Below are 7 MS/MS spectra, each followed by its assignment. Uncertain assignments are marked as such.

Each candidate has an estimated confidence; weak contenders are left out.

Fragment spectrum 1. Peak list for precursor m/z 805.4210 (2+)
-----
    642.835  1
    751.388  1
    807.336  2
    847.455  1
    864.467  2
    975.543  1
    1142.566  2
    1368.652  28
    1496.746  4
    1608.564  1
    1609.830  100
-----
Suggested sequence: LKPEYDIMC(cam)K(hib)VK
Estimated confidence: 0.35
Lower-ranked matches: something unlisted 0.65
Explained peaks:
y5	751.39
y6	864.47
y8	1142.57
y10	1368.65
y11	1496.75
prec	1609.83

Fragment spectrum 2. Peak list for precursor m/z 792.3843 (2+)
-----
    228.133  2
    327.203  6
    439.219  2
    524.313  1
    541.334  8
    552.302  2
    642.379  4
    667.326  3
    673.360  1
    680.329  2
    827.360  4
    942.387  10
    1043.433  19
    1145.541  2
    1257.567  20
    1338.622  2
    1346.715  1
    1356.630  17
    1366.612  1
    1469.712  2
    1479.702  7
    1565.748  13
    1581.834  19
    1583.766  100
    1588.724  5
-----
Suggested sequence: NLK(hib)VTDETTDSFK
Estimated confidence: 0.25
Lower-ranked matches: NLVK(hib)TDETTDSFK 0.15; something unlisted 0.60
The peaks leave doubt about the order of one residue pair.
Explained peaks (first sequence):
b2	228.13
b4	541.33
b5	642.38
y7	827.36
y8	942.39
y9	1043.43
y11-H2O	1338.62
y11	1356.63
y12	1469.71

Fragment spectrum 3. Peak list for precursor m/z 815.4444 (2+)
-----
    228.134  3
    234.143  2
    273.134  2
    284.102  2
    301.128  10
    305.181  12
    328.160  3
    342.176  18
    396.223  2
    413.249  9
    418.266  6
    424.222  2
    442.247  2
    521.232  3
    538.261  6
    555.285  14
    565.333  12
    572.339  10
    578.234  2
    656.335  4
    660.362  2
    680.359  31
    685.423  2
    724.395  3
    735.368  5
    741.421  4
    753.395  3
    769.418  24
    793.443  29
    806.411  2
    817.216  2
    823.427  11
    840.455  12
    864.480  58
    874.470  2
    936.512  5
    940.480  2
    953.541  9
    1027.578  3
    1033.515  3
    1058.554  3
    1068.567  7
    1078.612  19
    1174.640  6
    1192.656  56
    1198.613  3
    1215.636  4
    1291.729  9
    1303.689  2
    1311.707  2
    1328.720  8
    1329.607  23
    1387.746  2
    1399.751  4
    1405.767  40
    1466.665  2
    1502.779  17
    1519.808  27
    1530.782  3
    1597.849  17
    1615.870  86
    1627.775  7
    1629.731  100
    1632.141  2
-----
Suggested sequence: LGGVEFNIDLPNKK(hib)
Estimated confidence: 0.40
Lower-ranked matches: something unlisted 0.60
Explained peaks:
b3	228.13
y4	572.34
y5	685.42
y8	1027.58
b10	1058.55
y9	1174.64
y10	1303.69

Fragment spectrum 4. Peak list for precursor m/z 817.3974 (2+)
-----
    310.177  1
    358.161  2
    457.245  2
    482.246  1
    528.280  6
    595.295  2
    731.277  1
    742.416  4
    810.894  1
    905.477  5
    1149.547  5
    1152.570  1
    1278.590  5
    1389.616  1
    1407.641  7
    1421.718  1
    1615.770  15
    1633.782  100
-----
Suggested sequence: EHK(hib)MDQAIIFC(cam)R
Estimated confidence: 0.30
Lower-ranked matches: something unlisted 0.70
Explained peaks:
y4	595.30
b9	1152.57
prec	1633.78

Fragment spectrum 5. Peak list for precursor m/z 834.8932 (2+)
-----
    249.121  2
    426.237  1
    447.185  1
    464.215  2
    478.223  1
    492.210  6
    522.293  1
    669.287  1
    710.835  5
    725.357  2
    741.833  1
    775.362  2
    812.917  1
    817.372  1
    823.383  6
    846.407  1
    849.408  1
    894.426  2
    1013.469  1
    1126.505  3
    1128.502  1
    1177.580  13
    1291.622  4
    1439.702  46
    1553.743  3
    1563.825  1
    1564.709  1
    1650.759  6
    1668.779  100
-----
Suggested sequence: FTENPK(cm)AGDEFVEK
Estimated confidence: 0.40
Lower-ranked matches: something unlisted 0.60
Explained peaks:
b2	249.12
a4	464.22
b4	492.21
y4	522.29
y12++	710.84
b6	775.36
y7	823.38
b7	846.41
y8	894.43
y10	1177.58
y11	1291.62
prec	1668.78

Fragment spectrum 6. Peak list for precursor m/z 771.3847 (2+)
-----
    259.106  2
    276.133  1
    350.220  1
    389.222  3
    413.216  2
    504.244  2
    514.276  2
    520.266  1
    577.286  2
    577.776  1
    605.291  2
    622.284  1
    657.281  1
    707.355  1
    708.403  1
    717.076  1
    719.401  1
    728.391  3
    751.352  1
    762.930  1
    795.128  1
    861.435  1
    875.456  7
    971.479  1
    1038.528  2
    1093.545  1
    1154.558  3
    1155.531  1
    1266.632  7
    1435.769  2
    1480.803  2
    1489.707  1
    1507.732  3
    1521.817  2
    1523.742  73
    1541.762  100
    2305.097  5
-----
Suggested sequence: QFLDYFK(hib)TEHK
Estimated confidence: 0.35
Lower-ranked matches: something unlisted 0.65
Explained peaks:
b2-NH3	259.11
b2	276.13
b3	389.22
y3	413.22
b4	504.24
y8++	577.29
y10++	707.36
y5	728.39
y6	875.46
y7	1038.53
y9	1266.63
prec	1541.76

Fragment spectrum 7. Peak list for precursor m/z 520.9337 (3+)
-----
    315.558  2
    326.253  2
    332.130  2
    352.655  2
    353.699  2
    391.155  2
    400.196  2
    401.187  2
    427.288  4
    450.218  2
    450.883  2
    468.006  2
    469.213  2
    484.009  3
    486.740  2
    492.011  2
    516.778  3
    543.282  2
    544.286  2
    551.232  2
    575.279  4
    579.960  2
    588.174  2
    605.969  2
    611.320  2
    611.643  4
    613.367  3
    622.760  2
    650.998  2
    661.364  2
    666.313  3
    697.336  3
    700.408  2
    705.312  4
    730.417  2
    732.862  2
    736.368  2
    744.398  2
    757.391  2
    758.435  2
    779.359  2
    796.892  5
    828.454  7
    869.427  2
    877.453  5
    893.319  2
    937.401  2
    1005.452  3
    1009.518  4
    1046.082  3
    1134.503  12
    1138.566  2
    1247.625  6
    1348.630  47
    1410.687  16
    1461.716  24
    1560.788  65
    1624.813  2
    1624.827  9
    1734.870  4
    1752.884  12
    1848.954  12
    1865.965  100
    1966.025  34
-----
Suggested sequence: unidentified

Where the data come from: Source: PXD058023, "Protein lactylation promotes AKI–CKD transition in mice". The sample comes from Mus musculus. Proteins were digested with trypsin. Instrument = timsTOF Pro. Fragments with a clear isotope pattern were recalculated as singly charged ions.